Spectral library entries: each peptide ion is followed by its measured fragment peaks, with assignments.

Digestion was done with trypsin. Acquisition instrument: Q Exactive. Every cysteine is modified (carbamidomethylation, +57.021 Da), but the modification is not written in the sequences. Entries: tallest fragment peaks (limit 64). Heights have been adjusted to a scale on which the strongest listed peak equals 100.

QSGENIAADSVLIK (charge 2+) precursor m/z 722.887
101.071 26 a1+
102.056 33 immonium E
126.055 31
129.102 33 y1-H2O+
130.050 9
130.087 36 y1-NH3+
136.076 12
147.113 66 y1+
170.045 11
170.093 12
171.077 41
181.061 15
187.072 69 int(GE)
188.103 31 a2+
198.088 31 b2-H2O+
199.071 20 b2-NH3+
199.180 12
200.140 24 int(NI-CO)
216.099 22 b2+
226.082 12 int(EN-H2O)
228.134 15 int(NI)
238.082 13
244.093 20 int(EN)
256.094 14 b3-NH3+
260.197 40 y2+
274.103 15 int(SGE)
283.104 31 int(GEN-H2O)
284.087 8
300.193 18 int(SVL)
301.116 30 int(GEN)
302.133 12 int(DSV)
373.282 49 y3+
384.153 14 b4-H2O+
385.136 21 b4-NH3+
398.205 8
415.219 9 int(DSVL)
426.200 26
444.209 21
471.183 14
481.166 20
486.256 14
498.193 14 b5-H2O+
499.178 31 b5-NH3+
539.282 17
557.296 28
559.387 27 y5+
584.278 13
611.277 9 b6-H2O+
612.265 33 b6-NH3+
674.411 14 y6+
711.309 8
745.449 30 y7+
746.441 20
816.484 100 y8+
868.378 8 b9-H2O+
929.558 17
955.403 25
1043.611 15 y10+
1054.469 22
1167.556 20
1314.667 23
1426.741 24
1442.755 14
1443.758 28
Confidence: almost certain

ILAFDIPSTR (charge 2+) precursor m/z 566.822
80.490 1
80.493 1
80.497 1
80.500 1
84.045 2
84.082 4
86.097 97 immonium L/I
102.055 2
110.072 5
120.081 14 immonium F
129.103 4
130.066 2
130.087 2
136.076 4
147.113 3
157.134 4 int(LA-CO)
171.096 1
175.119 7 y1+
185.129 4 int(LA)
191.118 5 int(AF-CO)
199.181 63 a2+
201.124 5 int(DI-CO)
219.113 3 int(AF)
227.176 44 b2+
229.119 3 int(DI)
259.141 2 y2-NH3+
260.199 2
263.104 3 int(FD)
268.130 2
285.135 1
298.213 8 b3+
303.167 1
317.176 4
334.140 13 int(AFD)
342.204 1
363.199 1 y3+
400.222 3
419.231 3
425.216 1
442.242 2 y4-H2O+
443.226 17 y4-NH3+
447.225 4 int(LAFD)
460.252 46 y4+
555.327 3 y5-H2O+
556.313 3 y5-NH3+
573.337 100 y5+
688.365 31 y6+
835.432 35 y7+
888.468 1
906.470 96 y8+
1019.556 14 y9+
Confidence: almost certain